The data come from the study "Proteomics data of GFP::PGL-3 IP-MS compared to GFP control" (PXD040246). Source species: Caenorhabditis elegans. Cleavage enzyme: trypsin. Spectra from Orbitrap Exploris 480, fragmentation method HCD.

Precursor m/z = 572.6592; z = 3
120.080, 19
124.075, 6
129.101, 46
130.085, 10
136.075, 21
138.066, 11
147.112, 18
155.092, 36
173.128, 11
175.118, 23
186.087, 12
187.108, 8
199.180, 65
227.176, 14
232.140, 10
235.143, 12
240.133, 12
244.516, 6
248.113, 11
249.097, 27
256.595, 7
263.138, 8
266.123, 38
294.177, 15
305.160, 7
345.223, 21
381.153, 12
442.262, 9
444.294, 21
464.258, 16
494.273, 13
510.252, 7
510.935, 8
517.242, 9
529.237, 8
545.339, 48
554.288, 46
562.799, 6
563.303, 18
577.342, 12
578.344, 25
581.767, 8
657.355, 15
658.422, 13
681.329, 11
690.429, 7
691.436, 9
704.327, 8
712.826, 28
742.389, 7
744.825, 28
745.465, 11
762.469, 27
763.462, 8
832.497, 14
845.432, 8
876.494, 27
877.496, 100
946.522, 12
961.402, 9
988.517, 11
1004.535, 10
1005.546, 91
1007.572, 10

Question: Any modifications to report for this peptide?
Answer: No.

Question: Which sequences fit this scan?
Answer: LKEATNINSSLTVLGR, probability 0.99

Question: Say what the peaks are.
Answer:
m/z 175.118: y_1
m/z 232.140: y_2
m/z 345.223: y_3
m/z 442.262: b_4
m/z 444.294: y_4
m/z 545.339: y_5
m/z 657.355: b_6
m/z 658.422: y_6
m/z 946.522: y_9

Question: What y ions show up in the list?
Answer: y1, y2, y3, y4, y5, y6 and y9.

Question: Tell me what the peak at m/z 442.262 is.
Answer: The ion b_4 accounts for m/z 442.262: the first 4 residues (LKEA), charge 1+.